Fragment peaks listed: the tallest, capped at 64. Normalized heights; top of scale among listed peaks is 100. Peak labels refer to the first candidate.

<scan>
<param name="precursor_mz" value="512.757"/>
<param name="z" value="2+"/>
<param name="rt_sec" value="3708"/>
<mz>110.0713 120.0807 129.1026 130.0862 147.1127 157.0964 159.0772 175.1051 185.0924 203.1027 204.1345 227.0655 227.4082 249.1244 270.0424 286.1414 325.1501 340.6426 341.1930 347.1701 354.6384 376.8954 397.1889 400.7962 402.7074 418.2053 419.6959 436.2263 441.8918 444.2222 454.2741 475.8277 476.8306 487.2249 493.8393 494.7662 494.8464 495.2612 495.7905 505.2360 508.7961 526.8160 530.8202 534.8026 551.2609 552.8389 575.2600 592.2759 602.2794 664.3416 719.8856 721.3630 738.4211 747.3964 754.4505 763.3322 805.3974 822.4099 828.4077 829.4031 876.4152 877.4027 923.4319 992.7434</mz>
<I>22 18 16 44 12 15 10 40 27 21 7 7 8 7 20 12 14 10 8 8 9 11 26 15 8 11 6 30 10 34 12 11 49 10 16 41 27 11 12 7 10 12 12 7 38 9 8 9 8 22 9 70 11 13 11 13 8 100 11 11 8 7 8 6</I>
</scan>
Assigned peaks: 822.4099 [y7], 721.3630 [y6], 175.1051 [a2], 551.2609 [y4], 436.2263 [y3], 185.0924 [b2-H2O], 664.3416 [y5], 203.1027 [b2], 120.0807 [imm. F], 286.1414 [b3-H2O], 402.7074 [y7-H2O++]
Top candidate: TTTGLDFNR
Est. probability: 0.99
Other possibilities: nothing close
Molecular formula: C43H69N13O16
Backbone bonds with an ion: 5 of 8
Observed mass: 1023.499 Da
Order taken from the database: F7-R9

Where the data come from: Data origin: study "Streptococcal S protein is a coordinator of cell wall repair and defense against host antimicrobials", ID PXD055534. The sample derives from Streptococcus pneumoniae D39. Recorded for this sample: strain: D39; material: cell lysate; medium: C+Y medium; time: exponential phase (OD600 0.2); extract: GFP-Trap pull-down. Peptides were generated by digestion with trypsin. Instrument used: Orbitrap Exploris 480.